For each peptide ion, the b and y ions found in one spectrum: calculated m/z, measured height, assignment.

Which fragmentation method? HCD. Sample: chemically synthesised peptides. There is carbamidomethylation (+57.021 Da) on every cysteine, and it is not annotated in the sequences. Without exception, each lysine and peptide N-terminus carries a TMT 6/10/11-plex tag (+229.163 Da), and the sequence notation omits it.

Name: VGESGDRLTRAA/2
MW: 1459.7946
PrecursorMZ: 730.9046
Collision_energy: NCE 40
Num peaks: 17
161.092 9 y2
317.193 16 y3
329.239 62 b1
344.217 13 y6++
386.260 21 b2
418.241 12 y4
465.746 6 b7++
473.757 12 y9++
515.303 48 b3
531.325 19 y5
602.335 13 b4
650.862 30 b10++
659.356 15 b5
686.381 30 b11++
687.426 73 y6
774.383 100 b6
930.484 16 b7

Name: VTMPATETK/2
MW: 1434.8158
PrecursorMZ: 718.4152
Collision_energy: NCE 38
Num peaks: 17
329.239 63 b1
376.276 38 y1
430.286 83 b2
438.255 6 y6++
477.323 39 y2
561.327 67 b3
606.366 15 y3
658.380 4 b4
707.414 22 y4
729.417 9 b5
778.451 11 y5
830.464 7 b6
875.504 100 y6
959.507 10 b7
1006.544 18 y7
1060.555 4 b8
1107.592 29 y8

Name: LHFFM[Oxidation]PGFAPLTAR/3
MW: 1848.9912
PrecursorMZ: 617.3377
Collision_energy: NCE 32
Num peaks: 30
175.119 6 y1
240.660 10 b2++
246.156 2 y2
279.174 9 y5++
314.194 56 b3++
314.692 24 y6++
343.254 9 b1
347.204 4 y3
387.729 58 b4++
388.227 33 y7++
460.288 3 y4
461.246 78 b5++
465.264 21 y9++
480.313 59 b2
509.773 1 b6++
538.283 16 b7++
538.781 16 y10++
557.341 58 y5
611.818 4 b8++
612.316 4 y11++
627.382 37 b3
628.378 44 y6
647.336 2 b9++
774.450 26 b4
775.446 36 y7
832.468 23 y8
921.485 17 b5
929.520 100 y9
1076.556 3 y10
1223.624 1 y11

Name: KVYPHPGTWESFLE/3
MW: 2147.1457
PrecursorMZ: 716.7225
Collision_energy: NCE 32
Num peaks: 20
148.060 28 y1
261.145 43 y2
294.218 3 b1++
343.752 3 b2++
408.213 1 y3
425.284 16 b3++
473.810 4 b4++
542.339 100 b5++
590.866 1 b6++
619.377 10 b7++
669.900 12 b8++
686.497 4 b2
762.940 9 b9++
827.461 26 b10++
849.560 9 b3
870.977 28 b11++
944.512 19 b12++
1001.054 4 b13++
1065.489 3 y9
1083.672 19 b5

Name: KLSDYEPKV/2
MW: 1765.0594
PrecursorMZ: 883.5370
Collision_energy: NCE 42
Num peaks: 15
451.789 13 b4++
475.344 8 y2
533.321 2 b5++
572.397 100 y3
587.428 52 b1
597.842 5 b6++
700.512 13 b2
701.440 10 y4
787.544 7 b3
824.997 4 b8++
864.503 15 y5
902.571 75 b4
1065.635 13 b5
1179.646 3 y8
1194.677 28 b6

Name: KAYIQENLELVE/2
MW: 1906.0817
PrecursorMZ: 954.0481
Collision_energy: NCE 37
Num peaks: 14
148.060 4 y1
247.129 6 y2
587.428 10 b1
596.361 44 b6++
653.382 100 b7++
658.465 7 b2
709.924 27 b8++
774.445 27 b9++
821.529 11 b3
830.987 2 b10++
934.613 7 b4
1062.671 4 b5
1191.714 2 b6
1305.757 3 b7

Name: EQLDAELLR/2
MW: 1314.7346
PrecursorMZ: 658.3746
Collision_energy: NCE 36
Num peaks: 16
175.119 58 y1
288.203 3 y2
359.213 27 b1
401.287 29 y3
487.271 19 b2
530.330 3 y4
600.355 12 b3
601.367 100 y5
715.382 85 b4
716.394 19 y6
786.419 29 b5
829.478 12 y7
915.462 88 b6
957.536 24 y8
1028.546 43 b7
1141.630 19 b8

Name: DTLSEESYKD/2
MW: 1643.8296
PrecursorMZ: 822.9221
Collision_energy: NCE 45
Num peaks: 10
345.197 100 b1
446.245 64 b2
491.303 19 y2
559.329 31 b3
646.361 20 b4
654.366 10 y3
741.398 13 y4
775.404 23 b5
904.446 20 b6
991.478 14 b7

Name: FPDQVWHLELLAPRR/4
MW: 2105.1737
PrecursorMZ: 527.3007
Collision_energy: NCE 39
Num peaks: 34
175.119 34 y1
214.640 5 y3++
250.159 5 y4++
306.701 3 y5++
363.243 20 y6++
368.893 46 y9+++
377.239 62 b1
427.764 25 y7++
428.273 26 y3
430.919 12 y10+++
463.942 2 y11+++
474.291 1 b2
484.306 79 y8++
499.310 9 y4
506.628 1 y12+++
552.835 100 y9++
570.295 6 b7++
577.321 3 y14+++
589.318 74 b3
612.394 6 y5
626.837 2 b8++
645.875 62 y10++
691.359 9 b9++
695.409 9 y11++
717.377 56 b4
725.478 5 y6
747.901 3 b10++
759.439 2 y12++
816.445 26 b5
816.952 2 y13++
854.521 6 y7
865.478 2 y14++
967.605 4 y8
1002.525 6 b6